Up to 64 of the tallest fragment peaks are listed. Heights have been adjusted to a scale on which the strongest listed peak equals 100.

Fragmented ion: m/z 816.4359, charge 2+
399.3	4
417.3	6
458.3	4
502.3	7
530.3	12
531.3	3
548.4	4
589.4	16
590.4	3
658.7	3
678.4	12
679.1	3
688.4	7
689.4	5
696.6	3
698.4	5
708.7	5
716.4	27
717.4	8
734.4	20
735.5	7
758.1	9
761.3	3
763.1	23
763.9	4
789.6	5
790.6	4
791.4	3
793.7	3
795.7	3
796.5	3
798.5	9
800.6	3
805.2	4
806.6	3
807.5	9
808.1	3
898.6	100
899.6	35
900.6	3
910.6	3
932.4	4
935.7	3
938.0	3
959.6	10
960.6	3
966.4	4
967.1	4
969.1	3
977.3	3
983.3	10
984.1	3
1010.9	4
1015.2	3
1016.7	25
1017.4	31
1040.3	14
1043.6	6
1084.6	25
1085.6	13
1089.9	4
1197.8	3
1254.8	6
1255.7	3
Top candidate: EFTGLE[+57.0215]PIVSDVIR [90%]
PTMs: carbamidomethylation on E6
Molecular formula: C73H118N18O24
Precursor mass error: +0.4 ppm
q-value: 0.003
From protein: Cochlin (Coch, Q62507)
Taxon: Mus musculus
Measured neutral mass: 1630.857 Da
Residues the ladder does not order: E1-F2, P7-I8, D11-R14
Interpreted peaks: 417.3: b4-H2O, 502.3: y4, 530.3: b5-H2O, 548.4: b5, 589.4: y5, 590.4: y5 isotope, 678.4: y12++, 688.4: y6, 716.4: b6-H2O, 734.4: b6, 735.5: b6 isotope, 807.5: p-H2O++, 898.6: y8, 899.6: y8 isotope, 1043.6: b9, 1084.6: y9, 1085.6: y9 isotope, 1197.8: y10, 1254.8: y11, 1255.7: y11 isotope

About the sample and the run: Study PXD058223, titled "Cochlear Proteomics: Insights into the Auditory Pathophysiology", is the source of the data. Sample from Mus musculus. Cochlear proteomes of adult mice with normal hearing and with noise-induced hearing loss (after 130 dB SPL white noise) were compared, with neonatal mice as a third group. The aim was to find proteins and pathways linked to hearing loss and regeneration. Digestion: trypsin. The peptide ions were fragmented by CID; the mass spectrometer was LTQ Orbitrap Velos. Fragment tolerance: 0.5 m/z.